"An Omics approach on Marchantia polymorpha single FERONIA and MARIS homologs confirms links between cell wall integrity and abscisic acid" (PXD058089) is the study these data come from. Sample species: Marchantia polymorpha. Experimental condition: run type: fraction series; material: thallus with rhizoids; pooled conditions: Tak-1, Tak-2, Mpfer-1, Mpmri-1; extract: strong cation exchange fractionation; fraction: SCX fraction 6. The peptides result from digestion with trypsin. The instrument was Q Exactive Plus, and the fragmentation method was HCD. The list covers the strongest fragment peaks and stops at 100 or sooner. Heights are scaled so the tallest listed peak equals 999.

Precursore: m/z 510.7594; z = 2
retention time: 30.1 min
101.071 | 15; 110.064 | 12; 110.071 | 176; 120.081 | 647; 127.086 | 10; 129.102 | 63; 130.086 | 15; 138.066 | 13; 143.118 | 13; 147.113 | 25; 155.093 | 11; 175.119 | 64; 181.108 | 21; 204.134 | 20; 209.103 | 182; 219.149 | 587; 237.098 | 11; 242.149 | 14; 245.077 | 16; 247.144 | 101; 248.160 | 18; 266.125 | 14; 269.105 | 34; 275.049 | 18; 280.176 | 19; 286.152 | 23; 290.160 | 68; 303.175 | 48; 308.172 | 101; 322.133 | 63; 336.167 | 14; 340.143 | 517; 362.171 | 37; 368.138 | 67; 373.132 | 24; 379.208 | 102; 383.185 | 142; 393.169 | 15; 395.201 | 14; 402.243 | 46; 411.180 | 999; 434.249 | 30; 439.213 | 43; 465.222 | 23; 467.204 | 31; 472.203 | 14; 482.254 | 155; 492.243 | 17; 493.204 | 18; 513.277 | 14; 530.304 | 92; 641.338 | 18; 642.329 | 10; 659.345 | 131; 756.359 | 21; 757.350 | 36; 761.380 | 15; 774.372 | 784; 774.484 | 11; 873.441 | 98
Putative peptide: FVDEQVQR (99%)
PTMs: none
Calculated monoisotopic mass: 1019.5036 Da
Share of listed intensity explained: 47%
Backbone bonds with an ion: 7 of 7
Marked peaks: 101.07 (immonium Q), 120.08 (immonium F), 175.12 (y1), 219.15 (a2), 245.08 (int DE), 247.14 (b2), 286.15 (y2-NH3), 303.18 (y2), 362.17 (b3), 373.13 (int DEQ), 402.24 (y3), 472.20 (int VDEQ), 513.28 (y4-NH3), 530.30 (y4), 641.34 (y5-H2O), 659.35 (y5), 756.36 (y6-H2O), 757.35 (y6-NH3), 774.37 (y6), 873.44 (y7)